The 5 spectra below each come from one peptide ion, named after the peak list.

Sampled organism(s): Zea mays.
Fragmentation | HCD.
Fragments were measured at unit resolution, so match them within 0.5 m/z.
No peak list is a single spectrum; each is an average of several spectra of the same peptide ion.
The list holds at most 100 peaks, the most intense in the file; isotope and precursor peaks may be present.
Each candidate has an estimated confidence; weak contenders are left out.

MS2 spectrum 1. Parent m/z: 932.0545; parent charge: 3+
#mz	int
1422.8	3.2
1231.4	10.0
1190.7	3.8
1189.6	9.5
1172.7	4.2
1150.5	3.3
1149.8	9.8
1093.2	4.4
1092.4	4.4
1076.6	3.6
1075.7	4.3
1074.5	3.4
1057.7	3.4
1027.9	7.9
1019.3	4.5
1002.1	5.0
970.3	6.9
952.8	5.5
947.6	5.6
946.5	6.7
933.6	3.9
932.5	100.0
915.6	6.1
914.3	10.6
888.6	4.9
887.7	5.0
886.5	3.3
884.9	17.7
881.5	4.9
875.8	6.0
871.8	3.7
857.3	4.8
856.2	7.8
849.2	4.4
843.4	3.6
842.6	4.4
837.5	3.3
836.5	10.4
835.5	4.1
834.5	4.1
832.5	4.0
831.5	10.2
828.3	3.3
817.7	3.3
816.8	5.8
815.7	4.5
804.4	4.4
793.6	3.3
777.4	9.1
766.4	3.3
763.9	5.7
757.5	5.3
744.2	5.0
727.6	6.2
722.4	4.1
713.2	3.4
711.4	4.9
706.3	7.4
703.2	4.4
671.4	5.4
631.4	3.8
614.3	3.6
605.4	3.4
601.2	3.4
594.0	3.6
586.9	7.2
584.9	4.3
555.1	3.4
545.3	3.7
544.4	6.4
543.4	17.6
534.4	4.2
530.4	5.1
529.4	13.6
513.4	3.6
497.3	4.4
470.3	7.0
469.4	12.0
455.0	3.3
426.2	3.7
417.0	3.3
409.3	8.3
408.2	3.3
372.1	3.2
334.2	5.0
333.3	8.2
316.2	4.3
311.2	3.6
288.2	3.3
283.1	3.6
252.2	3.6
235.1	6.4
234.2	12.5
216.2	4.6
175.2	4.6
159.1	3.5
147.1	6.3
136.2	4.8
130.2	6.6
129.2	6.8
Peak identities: y5 (543.4); y2 (234.2); y7 (831.5); b21++ or y21++ (1231.4); y20++ (1149.8); y10 (1189.6); y3 (333.3); y18++ (1027.9); y8 (946.5); y5 M+1 (544.4); y1 (147.1); y6 (671.4); y12++ (711.4); imm Y (136.2); b4 (497.3); y9 (1075.7); y7 M+1 (832.5); y10 M+1 (1190.7); y9 M+1 (1076.6); a2 (159.1)
Best hit: VSM[Oxidation]YDEDNNSSDTMNEDC[Carbamidomethyl]KPIVSK
Match confidence: 99%
Matched intensity: 22%
Bond coverage: 12 of 23
Order not shown by the fragments: V1-Y4, D5-E6, D7-D12, T13-M14, P20-I21

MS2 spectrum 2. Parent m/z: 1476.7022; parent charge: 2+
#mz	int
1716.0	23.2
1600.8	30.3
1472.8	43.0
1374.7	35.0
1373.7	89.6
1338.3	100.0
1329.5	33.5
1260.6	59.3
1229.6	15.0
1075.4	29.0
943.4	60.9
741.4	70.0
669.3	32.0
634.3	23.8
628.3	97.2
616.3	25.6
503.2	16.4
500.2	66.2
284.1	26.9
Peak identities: y6 (628.3); y13 (1373.7); y7 (741.4); y4 (500.2); y9 (943.4); y12 (1260.6); y14 (1472.8); y13 M+1 (1374.7); y15 (1600.8); y16 (1716.0)
Best hit: YIPSN[Deamidated]TFSYYDQVLDTTAMLGAVPER
Match confidence: 85%
Matched intensity: 66%
Bond coverage: 9 of 25
Order not shown by the fragments: Y1-Y10, D15-T17, A18-M19, G21-A22, V23-R26

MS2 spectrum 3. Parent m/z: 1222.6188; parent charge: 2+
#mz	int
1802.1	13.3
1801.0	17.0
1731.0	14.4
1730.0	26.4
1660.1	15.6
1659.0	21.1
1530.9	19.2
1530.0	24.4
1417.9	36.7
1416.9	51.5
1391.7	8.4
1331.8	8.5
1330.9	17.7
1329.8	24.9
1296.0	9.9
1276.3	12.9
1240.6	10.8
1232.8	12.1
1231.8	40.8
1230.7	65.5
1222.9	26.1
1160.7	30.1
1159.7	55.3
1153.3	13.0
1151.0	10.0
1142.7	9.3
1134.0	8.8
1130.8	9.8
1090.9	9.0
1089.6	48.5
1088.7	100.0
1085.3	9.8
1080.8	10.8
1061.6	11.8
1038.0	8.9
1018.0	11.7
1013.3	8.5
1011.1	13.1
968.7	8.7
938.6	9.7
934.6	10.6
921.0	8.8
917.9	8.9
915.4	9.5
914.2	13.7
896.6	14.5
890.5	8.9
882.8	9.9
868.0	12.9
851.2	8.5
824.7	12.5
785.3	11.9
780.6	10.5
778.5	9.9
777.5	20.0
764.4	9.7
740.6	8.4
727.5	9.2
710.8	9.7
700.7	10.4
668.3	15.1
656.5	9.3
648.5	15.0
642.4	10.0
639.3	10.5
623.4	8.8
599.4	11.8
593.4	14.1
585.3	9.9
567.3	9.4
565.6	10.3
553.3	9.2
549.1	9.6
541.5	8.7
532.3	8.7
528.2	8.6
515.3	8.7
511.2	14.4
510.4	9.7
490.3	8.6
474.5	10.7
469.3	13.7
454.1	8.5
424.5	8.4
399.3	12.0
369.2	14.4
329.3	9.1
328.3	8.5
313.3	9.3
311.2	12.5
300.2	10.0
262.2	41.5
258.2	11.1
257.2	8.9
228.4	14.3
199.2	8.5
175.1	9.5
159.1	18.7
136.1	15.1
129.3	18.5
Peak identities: y10 (1088.7); y12 (1230.7); y11 (1159.7); y14 (1416.9); y10 M+1 (1089.6); y2 (262.2); y12 M+1 (1231.8); y14 M+1 (1417.9); y11 M+1 (1160.7); y17 (1730.0); y13 (1329.8); y15 (1530.0); y16 (1659.0); y7 (777.5); y15 M+1 (1530.9); y13 M+1 (1330.9); y18 (1801.0); y16 M+1 (1660.1); y6 (648.5); b3-H2O (369.2); y17 M+1 (1731.0); y18 M+1 (1802.1); y7 M+1 (778.5); y1 (175.1); y11-NH3 (1142.7); y8 (890.5); b4 (515.3); y4 (490.3)
Best hit: WTVQQ[Deamidated]AAELSVAAPTIEASLDSR
Match confidence: 90%
Not ruled out: WTVQ[Deamidated]QAAELSVAAPTIEASLDSR 10%
Matched intensity: 49%
Bond coverage: 16 of 22
Order not shown by the fragments: W1-Q4, P14-T15, A18-S19, L20-D21

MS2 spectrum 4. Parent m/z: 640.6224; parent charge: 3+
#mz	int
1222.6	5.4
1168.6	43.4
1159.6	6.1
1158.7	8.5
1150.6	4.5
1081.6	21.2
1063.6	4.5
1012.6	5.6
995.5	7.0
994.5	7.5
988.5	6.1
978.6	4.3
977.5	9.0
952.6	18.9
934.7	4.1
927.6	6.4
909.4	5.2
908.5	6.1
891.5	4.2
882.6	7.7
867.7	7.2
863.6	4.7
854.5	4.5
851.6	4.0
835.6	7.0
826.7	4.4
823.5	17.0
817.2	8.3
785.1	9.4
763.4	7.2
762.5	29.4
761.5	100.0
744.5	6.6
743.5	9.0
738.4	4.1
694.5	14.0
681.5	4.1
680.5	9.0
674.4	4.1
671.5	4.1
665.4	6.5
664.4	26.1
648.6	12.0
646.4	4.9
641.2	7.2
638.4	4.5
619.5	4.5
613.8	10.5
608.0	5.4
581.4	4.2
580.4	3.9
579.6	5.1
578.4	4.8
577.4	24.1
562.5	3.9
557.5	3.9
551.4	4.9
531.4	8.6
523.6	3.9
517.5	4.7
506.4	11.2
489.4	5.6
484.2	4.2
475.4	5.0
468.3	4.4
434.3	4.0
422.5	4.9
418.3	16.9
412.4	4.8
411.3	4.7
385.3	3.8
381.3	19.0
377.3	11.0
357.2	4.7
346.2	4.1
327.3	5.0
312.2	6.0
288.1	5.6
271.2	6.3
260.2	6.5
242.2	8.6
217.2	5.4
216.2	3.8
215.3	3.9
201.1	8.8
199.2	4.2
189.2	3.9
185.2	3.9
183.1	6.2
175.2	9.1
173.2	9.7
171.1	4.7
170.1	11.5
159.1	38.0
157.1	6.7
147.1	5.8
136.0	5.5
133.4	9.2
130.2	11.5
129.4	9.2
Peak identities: y7 (761.5); imm W (159.1); y7 M+1 (762.5); y6 (664.4); y5 (577.4); y7++ (381.3); y4 (506.4); y3 (377.3); y1 (175.2); y13++ (680.5); y7-H2O (743.5); y9-H2O (977.5); y15++ (817.2); b9-H2O (994.5); y16++ (867.7); y6 M+1 (665.4); a2 (260.2); y8 (908.5); b9 (1012.6); b2 (288.1); y12 (1222.6); y6-H2O (646.4); y5 M+1 (578.4); b3-H2O (357.2); y9-H2O M+1 (978.6)
Best hit: WTSWHGLGSM[Oxidation]PSAEAMR
Match confidence: 99%
Matched intensity: 41%
Bond coverage: 11 of 16
Order not shown by the fragments: S3-W4, G6-S9, A15-M16

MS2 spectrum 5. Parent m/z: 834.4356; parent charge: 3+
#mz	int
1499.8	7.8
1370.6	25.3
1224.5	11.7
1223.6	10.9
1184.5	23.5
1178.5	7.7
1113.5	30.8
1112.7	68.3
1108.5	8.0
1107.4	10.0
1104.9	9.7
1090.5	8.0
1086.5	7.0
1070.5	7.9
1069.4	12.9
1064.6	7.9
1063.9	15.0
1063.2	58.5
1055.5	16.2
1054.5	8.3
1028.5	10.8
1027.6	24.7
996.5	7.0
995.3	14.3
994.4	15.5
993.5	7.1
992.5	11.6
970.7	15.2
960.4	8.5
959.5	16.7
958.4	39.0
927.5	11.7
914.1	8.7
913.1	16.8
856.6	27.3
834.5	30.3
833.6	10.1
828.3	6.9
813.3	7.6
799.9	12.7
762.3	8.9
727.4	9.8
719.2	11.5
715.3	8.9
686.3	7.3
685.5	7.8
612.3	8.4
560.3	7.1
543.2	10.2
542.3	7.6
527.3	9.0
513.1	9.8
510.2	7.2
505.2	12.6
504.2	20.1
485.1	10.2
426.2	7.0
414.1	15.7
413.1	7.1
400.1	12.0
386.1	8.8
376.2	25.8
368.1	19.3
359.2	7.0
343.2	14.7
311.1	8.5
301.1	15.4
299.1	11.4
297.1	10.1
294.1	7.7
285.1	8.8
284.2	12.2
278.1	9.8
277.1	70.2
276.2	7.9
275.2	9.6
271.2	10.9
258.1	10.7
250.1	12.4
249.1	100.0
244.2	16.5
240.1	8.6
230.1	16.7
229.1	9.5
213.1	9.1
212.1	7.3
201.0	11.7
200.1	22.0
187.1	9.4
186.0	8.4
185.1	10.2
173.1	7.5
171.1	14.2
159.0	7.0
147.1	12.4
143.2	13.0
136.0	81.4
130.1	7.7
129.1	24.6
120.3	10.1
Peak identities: a2 (249.1); imm Y (136.0); b2 (277.1); y19++ (1112.7); b18++ or y18++ (1063.2); y8 (958.4); y14++ (856.6); y3 or b3 (376.2); y11 (1370.6); y15++ (913.1); y8 M+1 (959.5); y16++ (970.7); y13++ (799.9); y1 (147.1); y10 (1223.6); y2-NH3 (258.1); y2 (275.2); y6 (762.3); y10++ (612.3); b18-H2O++ or y18-H2O++ (1054.5); y12 (1499.8); b20++ (1178.5); y3-NH3 (359.2); y9 (1086.5)
Best hit: YLVAN[Deamidated]DLLVEFHQPVQEETKK
Match confidence: 99%
Matched intensity: 42%
Bond coverage: 13 of 20
Order not shown by the fragments: Y1-L2, V3-N5, P14-V15, Q16-T19